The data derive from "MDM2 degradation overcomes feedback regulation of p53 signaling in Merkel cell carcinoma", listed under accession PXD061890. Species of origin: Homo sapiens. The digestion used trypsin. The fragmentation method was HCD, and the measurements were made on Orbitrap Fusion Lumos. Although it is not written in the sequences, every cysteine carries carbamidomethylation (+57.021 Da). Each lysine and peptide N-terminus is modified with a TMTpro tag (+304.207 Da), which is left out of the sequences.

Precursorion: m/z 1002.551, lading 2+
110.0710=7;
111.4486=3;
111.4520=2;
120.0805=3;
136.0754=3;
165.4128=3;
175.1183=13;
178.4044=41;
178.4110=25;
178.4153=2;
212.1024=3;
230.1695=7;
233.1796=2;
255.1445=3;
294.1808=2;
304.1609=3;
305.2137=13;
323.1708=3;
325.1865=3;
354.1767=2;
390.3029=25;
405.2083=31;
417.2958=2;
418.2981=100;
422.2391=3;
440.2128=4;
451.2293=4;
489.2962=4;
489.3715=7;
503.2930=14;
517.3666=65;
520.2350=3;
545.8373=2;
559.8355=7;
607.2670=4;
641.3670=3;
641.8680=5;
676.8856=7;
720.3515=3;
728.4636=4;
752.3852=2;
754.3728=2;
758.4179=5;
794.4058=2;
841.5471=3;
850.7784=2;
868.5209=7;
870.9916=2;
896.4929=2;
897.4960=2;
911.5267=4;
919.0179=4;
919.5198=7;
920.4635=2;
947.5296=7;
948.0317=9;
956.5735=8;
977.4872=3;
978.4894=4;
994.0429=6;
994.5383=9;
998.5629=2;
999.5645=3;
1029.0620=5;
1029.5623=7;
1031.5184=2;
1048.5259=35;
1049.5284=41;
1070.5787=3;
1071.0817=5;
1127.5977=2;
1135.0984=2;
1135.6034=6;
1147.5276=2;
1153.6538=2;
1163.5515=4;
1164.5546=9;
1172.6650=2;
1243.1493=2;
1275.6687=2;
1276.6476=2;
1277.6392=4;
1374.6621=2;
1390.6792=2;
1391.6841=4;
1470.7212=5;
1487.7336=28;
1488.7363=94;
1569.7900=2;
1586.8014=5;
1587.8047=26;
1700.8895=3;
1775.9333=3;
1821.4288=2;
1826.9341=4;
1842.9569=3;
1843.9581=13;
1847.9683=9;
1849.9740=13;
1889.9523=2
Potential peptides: {"IVPNIDAGSIISDTER": "firm, 99%"}
Calculated mass: 2003.0860 Da
Explained intensity: 49%
Bond coverage: 14 of 15
Source protein: Neurobeachin (NBEA, Q8NFP9)
Position in protein: 1251-1266
Neutral mass: 2003.087 Da
Order not shown by the fragments: S9-I10
Peaks accounted for: y1 175.1183, int PN 212.1024, y2 304.1609, tag ion 305.2137, int PNI 325.1865, a1 390.3029, y3 405.2083, b1 418.2981, int PNID 440.2128, a2 489.3715, b2 517.3666, y4 520.2350, y5 607.2670, y6 720.3515, b4 728.4636, b5 841.5471, y8 920.4635, b6 956.5735, y9 977.4872, y9 13C 978.4894, parent-NH3++ 994.0429, parent-NH3++ 13C 994.5383, y10 1048.5259, y10 13C 1049.5284, b9-H2O 1153.6538, y11 1163.5515, y12 1276.6476, y13 1390.6792, y14 1487.7336, y15 1586.8014